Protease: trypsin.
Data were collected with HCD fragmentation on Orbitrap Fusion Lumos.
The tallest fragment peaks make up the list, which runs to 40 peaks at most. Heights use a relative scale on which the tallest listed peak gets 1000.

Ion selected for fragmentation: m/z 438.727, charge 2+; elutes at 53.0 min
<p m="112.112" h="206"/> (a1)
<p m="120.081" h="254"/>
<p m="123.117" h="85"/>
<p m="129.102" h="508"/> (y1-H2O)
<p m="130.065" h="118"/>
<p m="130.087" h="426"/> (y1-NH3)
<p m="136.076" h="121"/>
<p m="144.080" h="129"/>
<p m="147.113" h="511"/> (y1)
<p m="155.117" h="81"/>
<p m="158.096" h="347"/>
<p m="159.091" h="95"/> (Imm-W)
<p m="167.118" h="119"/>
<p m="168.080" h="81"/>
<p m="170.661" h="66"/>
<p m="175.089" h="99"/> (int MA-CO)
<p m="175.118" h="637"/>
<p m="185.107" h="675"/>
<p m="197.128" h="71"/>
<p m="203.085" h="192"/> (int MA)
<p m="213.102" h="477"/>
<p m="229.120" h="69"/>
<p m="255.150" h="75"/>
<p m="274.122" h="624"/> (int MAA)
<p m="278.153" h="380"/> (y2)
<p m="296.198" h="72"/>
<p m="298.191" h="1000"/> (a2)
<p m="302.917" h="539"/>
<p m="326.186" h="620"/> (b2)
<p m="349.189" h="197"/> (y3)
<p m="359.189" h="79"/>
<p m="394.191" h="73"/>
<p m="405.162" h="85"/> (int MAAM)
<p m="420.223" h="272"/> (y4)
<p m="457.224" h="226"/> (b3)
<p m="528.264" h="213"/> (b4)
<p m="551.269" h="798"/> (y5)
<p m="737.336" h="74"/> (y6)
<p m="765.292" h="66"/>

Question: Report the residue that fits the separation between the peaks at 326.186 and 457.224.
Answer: The two peaks differ by 131.038; this matches methionine (M), residue mass 131.040.

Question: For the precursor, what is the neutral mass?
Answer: The calculation (m/z − 1.00728) × 2 returns 875.439 Da.

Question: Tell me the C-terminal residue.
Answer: It is lysine (K).

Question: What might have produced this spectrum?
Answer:
#1 (+26)-LWMAAMK - 90%

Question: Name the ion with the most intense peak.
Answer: What appears at m/z 298.191 is a2, namely the first 2 residues (LW), charge 1+, minus CO.

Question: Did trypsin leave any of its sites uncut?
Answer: Zero.